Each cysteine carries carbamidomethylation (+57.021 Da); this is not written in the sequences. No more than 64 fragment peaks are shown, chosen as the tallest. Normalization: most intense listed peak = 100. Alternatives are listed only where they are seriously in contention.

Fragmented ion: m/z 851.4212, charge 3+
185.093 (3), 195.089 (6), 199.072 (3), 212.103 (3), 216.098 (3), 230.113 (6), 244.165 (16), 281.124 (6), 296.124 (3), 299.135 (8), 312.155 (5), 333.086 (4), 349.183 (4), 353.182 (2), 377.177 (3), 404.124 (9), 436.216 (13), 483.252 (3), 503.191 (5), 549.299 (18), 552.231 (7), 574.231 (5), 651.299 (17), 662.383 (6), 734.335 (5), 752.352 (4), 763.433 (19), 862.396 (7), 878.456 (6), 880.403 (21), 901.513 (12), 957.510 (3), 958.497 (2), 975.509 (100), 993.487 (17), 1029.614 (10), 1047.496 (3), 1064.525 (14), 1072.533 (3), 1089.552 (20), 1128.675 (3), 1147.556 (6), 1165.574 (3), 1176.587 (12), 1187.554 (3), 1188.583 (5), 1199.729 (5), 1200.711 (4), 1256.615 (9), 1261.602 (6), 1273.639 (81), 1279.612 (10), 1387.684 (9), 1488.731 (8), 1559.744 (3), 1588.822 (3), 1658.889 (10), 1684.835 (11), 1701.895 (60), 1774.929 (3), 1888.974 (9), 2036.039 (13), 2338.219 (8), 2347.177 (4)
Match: GHNGWVTQIATNPSNPDTILSSSR
Match confidence: confident
PTMs: none | Calculated mass: 2551.2415 Da | Precursor mass error: +0.1 ppm | Species: Nematostella vectensis | Order not fixed by the main ion series: G1-H2, N3-W5, S22-R24
Fragment ions:
185.093,internal-PS
195.089,b2
212.103,internal-NP
216.098,internal-TN
230.113,internal-TQ
281.124,internal-NPS-H2O
299.135,internal-NPS
349.183,y3
436.216,y4
549.299,y5
552.231,b5
651.299,b6
662.383,y6
734.335,b7-H2O
752.352,b7
763.433,y7
862.396,b8-H2O
878.456,y8
880.403,b8
957.510,y9-H2O
975.509,y9
993.487,b9
1047.496,b10-NH3
1064.525,b10
1072.533,y10-NH3
1089.552,y10
1147.556,b11-H2O
1165.574,b11
1176.587,y11
1256.615,y12-NH3
1261.602,b12-H2O
1273.639,y12
1279.612,b12
1387.684,y13
1488.731,y14

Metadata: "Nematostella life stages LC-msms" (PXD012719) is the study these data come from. Species sampled: Nematostella vectensis. Proteins were proteolysed with trypsin. Spectrometer: Q Exactive. These are deconvoluted peaks, so an ion of higher charge, the precursor included, can appear at its 1+ m/z.